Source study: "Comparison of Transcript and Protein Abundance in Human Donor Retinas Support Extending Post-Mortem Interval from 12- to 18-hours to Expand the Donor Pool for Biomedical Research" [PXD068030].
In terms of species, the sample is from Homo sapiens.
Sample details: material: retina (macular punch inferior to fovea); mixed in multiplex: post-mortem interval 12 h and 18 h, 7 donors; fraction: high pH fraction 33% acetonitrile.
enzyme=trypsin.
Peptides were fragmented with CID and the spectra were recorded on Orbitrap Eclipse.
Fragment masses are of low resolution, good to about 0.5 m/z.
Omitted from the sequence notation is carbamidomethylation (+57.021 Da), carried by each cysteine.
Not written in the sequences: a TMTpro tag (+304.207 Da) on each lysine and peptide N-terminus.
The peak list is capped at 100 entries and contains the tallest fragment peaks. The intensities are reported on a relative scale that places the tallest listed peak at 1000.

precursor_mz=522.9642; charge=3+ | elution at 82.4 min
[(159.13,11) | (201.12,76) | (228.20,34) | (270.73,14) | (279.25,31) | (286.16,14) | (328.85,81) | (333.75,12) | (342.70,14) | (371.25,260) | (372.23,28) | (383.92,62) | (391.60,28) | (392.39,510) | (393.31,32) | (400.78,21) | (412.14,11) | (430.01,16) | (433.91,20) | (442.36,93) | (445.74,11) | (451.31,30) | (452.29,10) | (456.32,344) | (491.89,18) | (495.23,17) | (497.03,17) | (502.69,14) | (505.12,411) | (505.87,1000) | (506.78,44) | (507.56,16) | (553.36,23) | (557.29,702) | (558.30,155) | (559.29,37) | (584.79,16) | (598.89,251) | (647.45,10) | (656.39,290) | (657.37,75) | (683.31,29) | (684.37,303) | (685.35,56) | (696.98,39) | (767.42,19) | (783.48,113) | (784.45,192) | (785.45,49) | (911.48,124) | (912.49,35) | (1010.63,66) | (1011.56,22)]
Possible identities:
#1 FTMVQVWPVR (confidence 99%)
Share of listed intensity explained: 78%
Backbone bonds with an ion: 7 of 9
Taxon: Homo sapiens
Order not fixed by the main ion series: F1-T2, P8-V9
Assigned peaks: imm W (159.13), y(4)++ (279.25), y(5)++ (328.85), y(3)+ (371.25), y(3)+ M+1 (372.23), b(4)++ or y(6)++ (392.39), y(7)++ (442.36), b(5)++ (456.32), b(6)++ (505.87), b(2)+ (553.36), y(4)+ (557.29), b(7)++ (598.89), y(5)+ or a(3)+ (656.39), b(3)+ (684.37), b(3)+ M+1 (685.35), b(9)++ (696.98), b(4)+ (783.48), y(6)+ (784.45), y(6)+ M+1 (785.45), b(5)+ (911.48), b(5)+ M+1 (912.49), b(6)+ (1010.63), b(6)+ M+1 (1011.56)